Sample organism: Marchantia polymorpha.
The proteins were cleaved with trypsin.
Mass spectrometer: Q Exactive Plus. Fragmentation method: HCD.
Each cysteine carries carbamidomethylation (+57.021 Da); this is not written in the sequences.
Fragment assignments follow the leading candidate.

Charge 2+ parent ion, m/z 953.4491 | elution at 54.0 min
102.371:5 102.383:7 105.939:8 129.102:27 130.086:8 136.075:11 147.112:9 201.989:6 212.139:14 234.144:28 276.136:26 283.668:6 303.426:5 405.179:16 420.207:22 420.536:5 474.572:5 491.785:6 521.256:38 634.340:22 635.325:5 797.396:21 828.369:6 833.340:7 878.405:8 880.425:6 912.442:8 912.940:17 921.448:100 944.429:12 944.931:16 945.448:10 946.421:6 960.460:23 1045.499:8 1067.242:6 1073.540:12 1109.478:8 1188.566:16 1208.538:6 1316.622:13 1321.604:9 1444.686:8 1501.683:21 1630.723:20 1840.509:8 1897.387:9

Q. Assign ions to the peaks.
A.
- y1-H2O, 129.102
- y1-NH3, 130.086
- immonium Y, 136.075
- y1, 147.112
- b2-CH4SO, 212.139
- y2, 234.144
- b2, 276.136
- b3, 405.179
- y4, 420.207
- y5, 521.256
- y6, 634.340
- y7, 797.396
- b14-NH3^2, 828.369
- b7, 833.340
- parent-CH4SO^2, 921.448
- parent-H2O^2, 944.429
- parent-NH3^2, 944.931
- b8, 946.421
- y8, 960.460
- y9, 1073.540
- b9, 1109.478
- y10, 1188.566
- y11, 1316.622
- y12, 1444.686
- y13, 1501.683
- y14, 1630.723

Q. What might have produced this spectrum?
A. M(ox)KEGQQDIYYITGESK
Chance of being right: 99%
Also possible: none in contention